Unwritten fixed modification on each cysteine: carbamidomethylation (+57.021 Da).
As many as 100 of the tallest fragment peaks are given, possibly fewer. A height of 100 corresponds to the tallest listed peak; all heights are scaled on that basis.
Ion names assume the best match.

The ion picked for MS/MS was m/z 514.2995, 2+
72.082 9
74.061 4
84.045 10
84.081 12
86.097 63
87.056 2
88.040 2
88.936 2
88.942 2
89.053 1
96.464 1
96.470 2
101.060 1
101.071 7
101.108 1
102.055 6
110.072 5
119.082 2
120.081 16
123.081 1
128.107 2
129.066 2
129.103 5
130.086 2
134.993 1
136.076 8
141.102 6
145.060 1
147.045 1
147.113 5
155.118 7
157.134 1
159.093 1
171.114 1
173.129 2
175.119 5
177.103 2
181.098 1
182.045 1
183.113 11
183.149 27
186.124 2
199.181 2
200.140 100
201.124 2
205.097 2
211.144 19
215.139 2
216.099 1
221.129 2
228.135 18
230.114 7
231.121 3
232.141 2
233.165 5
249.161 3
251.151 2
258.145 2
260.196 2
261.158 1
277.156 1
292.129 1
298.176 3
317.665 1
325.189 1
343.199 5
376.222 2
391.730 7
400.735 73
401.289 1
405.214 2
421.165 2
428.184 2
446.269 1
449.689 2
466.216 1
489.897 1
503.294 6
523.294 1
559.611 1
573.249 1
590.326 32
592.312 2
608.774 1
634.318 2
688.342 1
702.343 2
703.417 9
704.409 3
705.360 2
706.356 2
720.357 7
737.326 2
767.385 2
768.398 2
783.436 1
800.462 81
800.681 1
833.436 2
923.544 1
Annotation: immonium T 74.061, immonium L/I 86.097, a1 87.056, int. SG 145.060, int. LG 171.114, int. LS-CO 173.129, y1 175.119, int. LS-H2O 183.113, int. IP-CO 183.149, a2 200.140, int. LS 201.124, int. IP 211.144, int. TL 215.139, b2 228.135, y2 232.141, int. LSG 258.145, int. PLS 298.176, b3 325.189, y8-H2O++ 391.730, y8++ 400.735, y4 446.269, y5 503.294, y6 590.326, y7 703.417, y8-NH3 783.436, y8 800.462
Call: NIPLSGTLGR
P(correct): 0.99
Next best: n/a
Formula: C44H78N14O14
Explained intensity: 69%
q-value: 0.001
From protein: FERM domain containing protein (WBGene00099205, A0A2A6BVE8)
Location: 163-172
Order not fixed by the main ion series: N1-I2, T7-L8

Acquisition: The study covers Caenorhabditis briggsae and Pristionchus pacificus. The sample: material: whole animals (gravid adults); genotype: wild type; treatment: IgG control (rabbit IgG); time: adult; extract: immunoprecipitation. For digestion, trypsin was used. Data were collected with HCD fragmentation on Q Exactive Plus.